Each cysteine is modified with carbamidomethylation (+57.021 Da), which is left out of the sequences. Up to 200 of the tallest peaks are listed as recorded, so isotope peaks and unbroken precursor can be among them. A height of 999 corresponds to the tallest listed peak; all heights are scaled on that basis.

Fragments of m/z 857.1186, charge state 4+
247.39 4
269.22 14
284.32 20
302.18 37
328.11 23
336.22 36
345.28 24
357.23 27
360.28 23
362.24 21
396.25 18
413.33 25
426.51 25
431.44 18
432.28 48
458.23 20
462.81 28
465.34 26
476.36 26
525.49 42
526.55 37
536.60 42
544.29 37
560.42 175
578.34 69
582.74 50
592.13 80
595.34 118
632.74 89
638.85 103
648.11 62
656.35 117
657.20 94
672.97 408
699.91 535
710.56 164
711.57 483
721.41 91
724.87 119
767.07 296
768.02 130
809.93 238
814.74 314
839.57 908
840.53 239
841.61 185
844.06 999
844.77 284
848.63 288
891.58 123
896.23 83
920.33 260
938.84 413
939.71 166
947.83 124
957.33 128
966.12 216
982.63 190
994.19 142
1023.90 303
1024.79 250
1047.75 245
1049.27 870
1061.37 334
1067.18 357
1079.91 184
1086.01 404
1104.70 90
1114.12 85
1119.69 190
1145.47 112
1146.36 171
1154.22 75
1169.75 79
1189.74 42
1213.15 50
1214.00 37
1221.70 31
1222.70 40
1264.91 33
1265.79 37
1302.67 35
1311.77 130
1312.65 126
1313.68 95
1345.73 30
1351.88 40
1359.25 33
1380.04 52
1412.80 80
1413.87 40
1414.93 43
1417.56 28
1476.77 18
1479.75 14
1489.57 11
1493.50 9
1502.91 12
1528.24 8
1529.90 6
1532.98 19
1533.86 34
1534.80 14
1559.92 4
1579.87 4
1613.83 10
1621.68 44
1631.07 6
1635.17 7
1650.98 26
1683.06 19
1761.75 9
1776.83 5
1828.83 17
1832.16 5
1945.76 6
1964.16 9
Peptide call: QVESSHSTESQEPSHQDSTPQHEEEYYNK[Label:13C(6)15N(2)] (confident, 99%)
Elemental formula: C135[13C]6H205N39[15N]2O59; Theoretical neutral mass: 3424.4443 Da; Mass error: +0.3 ppm; Matched intensity: 35%; Bonds covered: 13 of 28; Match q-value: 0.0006; Protein: Elastin-binding protein EbpS (ebpS, A6QH29); Position in protein: 92-120; Measured neutral mass: 3424.445 Da
Interpreted peaks: 432.28 [y3]; 595.34 [y4]; 1119.69 [y8]; 560.42 [y8^2+]; 672.97 [y10^2+]; 767.07 [y12^2+]; 1049.27 [y17^2+]; 699.91 [y17^3+]; 814.74 [y20^3+]; 920.33 [y23^3+]; 966.12 [y24^3+]; 1023.90 [y26^3+]; 1067.18 [y27^3+]; 357.23 [b3]; 1154.22 [b21^2+]; 1222.70 [b22^2+]; 1351.88 [b24^2+]; 578.34 [y4-17]; 1104.70 [y18-18^2+]; 947.83 [b17^2+ or y15-18^2+]; 957.33 [y15^2+ or a9]; 982.63 [y7 or b18-17^2+]; 1145.47 [b21-17^2+ or b21-18^2+]

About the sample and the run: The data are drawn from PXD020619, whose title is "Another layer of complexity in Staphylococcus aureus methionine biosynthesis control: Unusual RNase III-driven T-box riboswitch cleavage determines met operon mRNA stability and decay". The sample was sourced from Staphylococcus aureus subsp. aureus str. Newman. Conditions of this sample: strain: Newman; material: cells; medium: chemically defined medium without methionine; treatment: methionine addition after methionine deprivation; dose: 10 mM methionine. Digestion was done with trypsin. Fragment m/z values are accurate only to about 0.5.